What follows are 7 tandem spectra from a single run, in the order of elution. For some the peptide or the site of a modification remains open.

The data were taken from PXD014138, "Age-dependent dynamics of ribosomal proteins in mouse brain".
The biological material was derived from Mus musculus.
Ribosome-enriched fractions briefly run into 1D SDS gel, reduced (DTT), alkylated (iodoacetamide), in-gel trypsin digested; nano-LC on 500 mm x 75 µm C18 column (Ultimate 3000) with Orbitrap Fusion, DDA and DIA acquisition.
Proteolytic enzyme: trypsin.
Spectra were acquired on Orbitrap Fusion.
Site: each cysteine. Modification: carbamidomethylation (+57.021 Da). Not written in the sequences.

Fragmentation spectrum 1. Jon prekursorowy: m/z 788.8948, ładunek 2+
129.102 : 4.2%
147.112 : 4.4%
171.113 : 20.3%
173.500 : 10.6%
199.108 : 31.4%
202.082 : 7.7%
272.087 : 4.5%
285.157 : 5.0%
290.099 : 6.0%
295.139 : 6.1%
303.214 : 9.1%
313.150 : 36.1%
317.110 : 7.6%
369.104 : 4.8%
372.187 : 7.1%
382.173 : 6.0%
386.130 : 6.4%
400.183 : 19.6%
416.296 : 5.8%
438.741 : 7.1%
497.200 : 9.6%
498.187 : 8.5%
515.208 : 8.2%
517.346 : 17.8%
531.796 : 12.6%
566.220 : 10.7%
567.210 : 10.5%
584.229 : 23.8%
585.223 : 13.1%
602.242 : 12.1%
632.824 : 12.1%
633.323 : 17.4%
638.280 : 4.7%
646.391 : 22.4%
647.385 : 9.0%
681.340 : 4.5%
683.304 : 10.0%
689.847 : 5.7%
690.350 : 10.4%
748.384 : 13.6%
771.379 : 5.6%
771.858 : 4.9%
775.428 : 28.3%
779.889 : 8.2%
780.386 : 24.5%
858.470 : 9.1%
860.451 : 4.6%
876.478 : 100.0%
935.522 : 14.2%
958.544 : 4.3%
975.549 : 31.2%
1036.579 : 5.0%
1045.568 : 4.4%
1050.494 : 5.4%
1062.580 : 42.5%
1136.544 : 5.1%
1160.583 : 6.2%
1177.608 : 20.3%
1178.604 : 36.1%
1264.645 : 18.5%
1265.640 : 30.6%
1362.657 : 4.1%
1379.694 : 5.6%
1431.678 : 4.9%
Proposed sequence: (+27.99)-GLNSDSVTEETLRK (prob. 90%)
PTMs: formylation on the N-terminus | Backbone bonds with an ion: 12 of 13 | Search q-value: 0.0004 | Residues the ladder does not order: G1-L2
Ions assigned:
* 129.10 = y1-H2O
* 147.11 = y1
* 171.11 = a2
* 199.11 = b2
* 202.08 = int(NS)
* 272.09 = int(SDS-H2O)
* 285.16 = a3
* 290.10 = int(SDS)
* 295.14 = b3-H2O
* 303.21 = y2
* 313.15 = b3
* 317.11 = int(NSD)
* 372.19 = a4
* 382.17 = b4-H2O
* 400.18 = b4
* 416.30 = y3
* 438.74 = y7(2+)
* 497.20 = b5-H2O
* 498.19 = b5-NH3
* 515.21 = b5
* 517.35 = y4
* 531.80 = y9(2+)
* 584.23 = b6-H2O
* 585.22 = b6-NH3
* 602.24 = b6
* 632.82 = y11(2+)
* 633.32 = y11(2+) M+1
* 646.39 = y5
* 681.34 = y12-NH3(2+)
* 683.30 = b7-H2O
* 689.85 = y12(2+)
* 775.43 = y6
* 779.89 = parent-H2O(2+)
* 780.39 = parent-NH3(2+)
* 858.47 = y7-H2O
* 876.48 = y7
* 975.55 = y8
* 1062.58 = y9
* 1160.58 = y10-NH3
* 1177.61 = y10
* 1264.65 = y11

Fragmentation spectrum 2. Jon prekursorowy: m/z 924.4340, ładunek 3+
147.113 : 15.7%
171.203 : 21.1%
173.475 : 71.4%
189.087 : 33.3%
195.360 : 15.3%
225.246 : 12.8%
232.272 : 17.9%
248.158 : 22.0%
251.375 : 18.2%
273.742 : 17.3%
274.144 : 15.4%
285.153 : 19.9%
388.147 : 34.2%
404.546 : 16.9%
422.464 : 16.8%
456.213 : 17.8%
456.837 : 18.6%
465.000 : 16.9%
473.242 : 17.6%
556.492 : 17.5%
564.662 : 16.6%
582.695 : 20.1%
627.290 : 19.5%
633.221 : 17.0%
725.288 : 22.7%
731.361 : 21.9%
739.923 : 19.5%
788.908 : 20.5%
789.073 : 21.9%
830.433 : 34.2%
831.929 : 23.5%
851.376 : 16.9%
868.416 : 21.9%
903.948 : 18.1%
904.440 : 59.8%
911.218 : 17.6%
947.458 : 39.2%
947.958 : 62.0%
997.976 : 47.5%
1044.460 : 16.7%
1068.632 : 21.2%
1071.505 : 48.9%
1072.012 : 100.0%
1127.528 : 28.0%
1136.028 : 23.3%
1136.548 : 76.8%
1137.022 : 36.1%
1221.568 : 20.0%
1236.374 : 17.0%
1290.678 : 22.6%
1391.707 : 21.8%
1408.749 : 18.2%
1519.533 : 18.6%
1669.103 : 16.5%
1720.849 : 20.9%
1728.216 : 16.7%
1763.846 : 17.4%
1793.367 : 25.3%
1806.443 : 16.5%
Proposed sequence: SENGLEFTSSGSANTETTKVN(-17.03)GSLETK (prob. 35%); else something else (prob. 65%)
Ions assigned:
* 147.11 = y1
* 189.09 = a2
* 248.16 = y2
* 388.15 = b4
* 731.36 = y7
* 830.43 = y8
* 831.93 = y16(2+)
* 903.95 = y18(2+)
* 947.46 = y19(2+)
* 947.96 = y19(2+) M+1
* 997.98 = y20(2+)
* 1071.51 = y21(2+)
* 1072.01 = y21(2+) M+1
* 1127.53 = y22-NH3(2+)
* 1136.03 = y22(2+)

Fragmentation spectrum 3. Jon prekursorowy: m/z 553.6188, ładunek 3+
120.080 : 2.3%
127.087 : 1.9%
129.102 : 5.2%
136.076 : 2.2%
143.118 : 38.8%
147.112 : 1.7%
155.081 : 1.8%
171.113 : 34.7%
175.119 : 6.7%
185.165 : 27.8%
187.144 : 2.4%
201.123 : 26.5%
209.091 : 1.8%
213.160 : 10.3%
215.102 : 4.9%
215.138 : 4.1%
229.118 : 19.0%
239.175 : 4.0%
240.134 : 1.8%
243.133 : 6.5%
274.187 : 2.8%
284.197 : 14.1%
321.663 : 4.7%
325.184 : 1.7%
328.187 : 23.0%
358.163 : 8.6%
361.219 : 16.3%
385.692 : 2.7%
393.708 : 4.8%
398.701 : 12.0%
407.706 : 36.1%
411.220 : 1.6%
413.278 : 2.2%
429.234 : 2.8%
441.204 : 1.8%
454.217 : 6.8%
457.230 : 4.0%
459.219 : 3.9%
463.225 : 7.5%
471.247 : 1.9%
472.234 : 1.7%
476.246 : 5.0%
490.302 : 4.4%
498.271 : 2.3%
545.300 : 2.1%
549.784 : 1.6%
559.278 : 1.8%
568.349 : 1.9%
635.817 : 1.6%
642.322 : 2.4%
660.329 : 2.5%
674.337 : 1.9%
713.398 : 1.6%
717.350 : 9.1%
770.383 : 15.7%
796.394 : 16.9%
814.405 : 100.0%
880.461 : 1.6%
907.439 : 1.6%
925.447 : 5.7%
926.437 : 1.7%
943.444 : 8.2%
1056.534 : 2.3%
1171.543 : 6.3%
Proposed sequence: no confident match

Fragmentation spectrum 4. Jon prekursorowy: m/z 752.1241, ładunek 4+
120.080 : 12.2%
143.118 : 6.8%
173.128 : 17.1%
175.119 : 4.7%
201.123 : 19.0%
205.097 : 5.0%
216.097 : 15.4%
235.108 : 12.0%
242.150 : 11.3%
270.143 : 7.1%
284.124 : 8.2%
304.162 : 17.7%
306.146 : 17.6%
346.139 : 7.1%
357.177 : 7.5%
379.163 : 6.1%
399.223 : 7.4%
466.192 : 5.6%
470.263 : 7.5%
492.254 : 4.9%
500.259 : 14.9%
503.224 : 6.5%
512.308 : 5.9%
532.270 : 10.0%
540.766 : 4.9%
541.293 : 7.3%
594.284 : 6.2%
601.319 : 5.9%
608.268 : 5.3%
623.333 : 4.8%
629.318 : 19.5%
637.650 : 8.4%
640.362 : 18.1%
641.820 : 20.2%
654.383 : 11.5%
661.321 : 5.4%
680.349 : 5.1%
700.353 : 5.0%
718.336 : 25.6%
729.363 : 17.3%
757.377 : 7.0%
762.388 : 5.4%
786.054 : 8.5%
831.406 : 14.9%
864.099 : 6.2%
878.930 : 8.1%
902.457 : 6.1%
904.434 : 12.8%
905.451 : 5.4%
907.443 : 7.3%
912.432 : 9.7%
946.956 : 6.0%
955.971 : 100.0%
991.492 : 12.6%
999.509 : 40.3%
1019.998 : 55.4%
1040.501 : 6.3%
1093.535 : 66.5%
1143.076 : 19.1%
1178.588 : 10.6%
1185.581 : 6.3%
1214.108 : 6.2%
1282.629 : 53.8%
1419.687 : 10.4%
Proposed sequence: LSSQYAAVFGAPGH(+15.99)ALHPGEPALGEVEER (prob. 40%); else LSSQYAAVFGAPGHALH(+15.99)PGEPALGEVEER (prob. 30%); else something else (prob. 30%)
Ions assigned (best match):
* 120.08 = F immonium
* 173.13 = a2
* 175.12 = y1
* 201.12 = b2
* 205.10 = int(FG)
* 216.10 = int(SQ)
* 235.11 = int(YA)
* 242.15 = int(AAV)
* 270.14 = b3-H2O
* 284.12 = int(PGE)
* 304.16 = y2
* 306.15 = int(YAA)
* 379.16 = int(SQY)
* 399.22 = int(LGEV)
* 466.19 = int(SSQY)
* 492.25 = int(PGH(+15.99)AL)
* 500.26 = y9(2+)
* 532.27 = y4
* 629.32 = int(PGH(+15.99)ALH)
* 637.65 = y18(3+)
* 641.82 = y12(2+)
* 661.32 = y5
* 718.34 = y6
* 729.36 = y21(3+)
* 762.39 = y22(3+)
* 786.05 = y23(3+)
* 864.10 = y25(3+)
* 878.93 = y16(2+)
* 902.46 = y8
* 907.44 = y17(2+)
* 946.96 = y18-H2O(2+)
* 955.97 = y18(2+)
* 991.49 = y19(2+)
* 999.51 = y9
* 1020.00 = y20(2+)
* 1093.54 = y21(2+)
* 1143.08 = y22(2+)
* 1178.59 = y23(2+)
* 1185.58 = y11
* 1214.11 = y24(2+)
* 1282.63 = y12
* 1419.69 = y13

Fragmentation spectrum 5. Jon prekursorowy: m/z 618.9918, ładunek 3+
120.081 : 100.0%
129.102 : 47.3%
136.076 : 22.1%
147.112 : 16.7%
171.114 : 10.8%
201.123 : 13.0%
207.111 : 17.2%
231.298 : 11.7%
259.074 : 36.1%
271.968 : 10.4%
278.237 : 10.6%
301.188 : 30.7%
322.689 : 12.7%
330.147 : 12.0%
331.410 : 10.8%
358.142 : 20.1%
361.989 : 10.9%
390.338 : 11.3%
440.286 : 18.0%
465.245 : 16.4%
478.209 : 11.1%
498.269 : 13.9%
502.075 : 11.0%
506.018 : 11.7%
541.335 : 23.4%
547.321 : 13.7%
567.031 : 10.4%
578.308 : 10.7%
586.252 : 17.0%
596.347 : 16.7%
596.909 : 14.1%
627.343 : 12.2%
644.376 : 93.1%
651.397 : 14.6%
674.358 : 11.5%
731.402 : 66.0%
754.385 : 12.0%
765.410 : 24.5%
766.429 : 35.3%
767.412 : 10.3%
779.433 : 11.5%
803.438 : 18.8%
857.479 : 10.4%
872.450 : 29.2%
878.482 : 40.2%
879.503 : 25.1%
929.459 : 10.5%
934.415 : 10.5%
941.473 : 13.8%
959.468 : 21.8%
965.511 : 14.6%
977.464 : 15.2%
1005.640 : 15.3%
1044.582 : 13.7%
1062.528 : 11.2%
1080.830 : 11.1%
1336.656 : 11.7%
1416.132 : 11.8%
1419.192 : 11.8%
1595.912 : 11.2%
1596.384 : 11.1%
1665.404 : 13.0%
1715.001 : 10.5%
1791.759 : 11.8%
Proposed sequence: (+27.99)-GLKLTFDSSFSPNTGKK (prob. 90%)
PTMs: formylation on the N-terminus | Backbone bonds with an ion: 9 of 16 | Residues the ladder does not order: G1-L4, F6-D7, N13-K16
Ions assigned:
* 120.08 = F immonium
* 129.10 = y1-H2O
* 147.11 = y1
* 171.11 = a2
* 322.69 = y6(2+)
* 440.29 = b4
* 498.27 = int(PNTGK)
* 541.34 = b5
* 547.32 = y5
* 627.34 = y6-NH3
* 644.38 = y6
* 731.40 = y7
* 803.44 = b7
* 872.45 = b8-H2O
* 878.48 = y8
* 959.47 = b9-H2O
* 965.51 = y9

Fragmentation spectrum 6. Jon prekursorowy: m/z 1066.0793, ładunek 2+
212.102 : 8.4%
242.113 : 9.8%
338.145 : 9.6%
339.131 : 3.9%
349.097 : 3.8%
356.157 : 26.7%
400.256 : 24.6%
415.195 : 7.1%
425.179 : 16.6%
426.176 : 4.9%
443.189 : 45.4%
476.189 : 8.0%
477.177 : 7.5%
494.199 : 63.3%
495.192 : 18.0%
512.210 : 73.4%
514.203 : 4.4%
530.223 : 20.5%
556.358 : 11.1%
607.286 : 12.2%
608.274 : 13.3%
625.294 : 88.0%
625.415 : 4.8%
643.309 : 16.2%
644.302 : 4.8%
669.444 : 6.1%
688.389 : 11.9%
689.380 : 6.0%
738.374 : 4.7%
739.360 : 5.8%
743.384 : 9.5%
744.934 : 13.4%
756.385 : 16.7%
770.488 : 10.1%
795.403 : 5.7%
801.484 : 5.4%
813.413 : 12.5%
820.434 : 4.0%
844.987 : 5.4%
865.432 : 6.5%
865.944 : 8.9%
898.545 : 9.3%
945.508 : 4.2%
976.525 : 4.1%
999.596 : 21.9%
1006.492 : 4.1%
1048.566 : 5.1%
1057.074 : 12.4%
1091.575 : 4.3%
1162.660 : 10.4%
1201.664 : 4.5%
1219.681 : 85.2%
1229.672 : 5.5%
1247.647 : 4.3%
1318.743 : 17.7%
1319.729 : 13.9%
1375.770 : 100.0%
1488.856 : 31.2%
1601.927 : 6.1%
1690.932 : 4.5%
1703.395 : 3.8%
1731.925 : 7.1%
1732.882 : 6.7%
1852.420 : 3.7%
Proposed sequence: (+27.99)-VNNSSLIGVGYTQTLRPGVK (prob. 90%)
PTMs: formylation on the N-terminus | Backbone bonds with an ion: 15 of 19 | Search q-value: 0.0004 | Residues the ladder does not order: V1-N2, P17-K20
Ions assigned:
* 242.11 = b2
* 338.15 = b3-H2O
* 339.13 = b3-NH3
* 356.16 = b3
* 400.26 = y4
* 415.20 = a4
* 425.18 = b4-H2O
* 443.19 = b4
* 512.21 = b5-H2O
* 530.22 = b5
* 556.36 = y5
* 625.29 = b6-H2O
* 643.31 = b6
* 669.44 = y6
* 688.39 = y13(2+)
* 738.37 = b7-H2O
* 739.36 = b7-NH3
* 744.93 = y14(2+)
* 756.39 = b7
* 770.49 = y7
* 795.40 = b8-H2O
* 801.48 = y15(2+)
* 813.41 = b8
* 844.99 = y16(2+)
* 898.55 = y8
* 999.60 = y9
* 1057.07 = parent-H2O(2+)
* 1162.66 = y10
* 1201.66 = y11-H2O
* 1219.68 = y11
* 1318.74 = y12
* 1375.77 = y13
* 1488.86 = y14
* 1601.93 = y15
* 1731.93 = b16

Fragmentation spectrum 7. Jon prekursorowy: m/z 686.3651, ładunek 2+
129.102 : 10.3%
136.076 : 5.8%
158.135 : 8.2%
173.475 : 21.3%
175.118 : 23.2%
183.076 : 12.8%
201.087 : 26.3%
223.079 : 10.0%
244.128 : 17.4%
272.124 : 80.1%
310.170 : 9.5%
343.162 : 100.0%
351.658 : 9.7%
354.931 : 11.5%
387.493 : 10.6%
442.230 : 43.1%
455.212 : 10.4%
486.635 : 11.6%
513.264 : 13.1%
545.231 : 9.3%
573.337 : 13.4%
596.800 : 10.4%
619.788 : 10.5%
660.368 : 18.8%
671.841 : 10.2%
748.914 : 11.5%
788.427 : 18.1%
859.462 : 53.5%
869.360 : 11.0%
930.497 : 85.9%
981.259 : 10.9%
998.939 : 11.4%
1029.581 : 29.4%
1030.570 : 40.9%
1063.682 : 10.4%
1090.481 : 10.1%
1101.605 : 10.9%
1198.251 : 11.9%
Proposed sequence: (+27.99)-TAAAVAAQSGILDR (prob. 90%)
PTMs: formylation on the N-terminus | Backbone bonds with an ion: 9 of 13 | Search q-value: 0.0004 | Residues the ladder does not order: T1-A2, G10-D13
Ions assigned:
* 175.12 = y1
* 183.08 = b2-H2O
* 201.09 = b2
* 244.13 = a3
* 272.12 = b3
* 343.16 = b4
* 442.23 = b5
* 513.26 = b6
* 573.34 = y5
* 660.37 = y6
* 788.43 = y7
* 859.46 = y8
* 930.50 = y9
* 1029.58 = y10